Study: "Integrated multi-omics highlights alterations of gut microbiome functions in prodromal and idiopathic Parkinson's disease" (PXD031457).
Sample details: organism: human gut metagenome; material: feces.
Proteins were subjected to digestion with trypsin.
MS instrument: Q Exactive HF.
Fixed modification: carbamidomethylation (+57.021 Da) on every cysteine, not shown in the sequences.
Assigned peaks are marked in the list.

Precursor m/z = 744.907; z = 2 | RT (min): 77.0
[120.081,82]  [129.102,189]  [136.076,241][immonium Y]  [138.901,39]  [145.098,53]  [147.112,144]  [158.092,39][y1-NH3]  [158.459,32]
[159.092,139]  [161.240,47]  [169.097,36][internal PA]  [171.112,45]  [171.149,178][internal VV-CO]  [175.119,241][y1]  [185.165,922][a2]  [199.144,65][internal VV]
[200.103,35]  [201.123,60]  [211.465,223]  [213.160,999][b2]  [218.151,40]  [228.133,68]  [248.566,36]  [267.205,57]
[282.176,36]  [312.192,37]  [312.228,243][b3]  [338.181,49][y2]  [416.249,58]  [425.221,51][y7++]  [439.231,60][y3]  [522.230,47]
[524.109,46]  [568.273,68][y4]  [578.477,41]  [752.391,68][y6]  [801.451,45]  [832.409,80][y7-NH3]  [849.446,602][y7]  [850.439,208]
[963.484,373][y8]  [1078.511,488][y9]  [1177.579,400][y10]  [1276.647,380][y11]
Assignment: VIVVDNPALETYR (confident, 99%)
Mods: none; Share of listed intensity explained: 76%; Precursor neutral mass: 1487.799 Da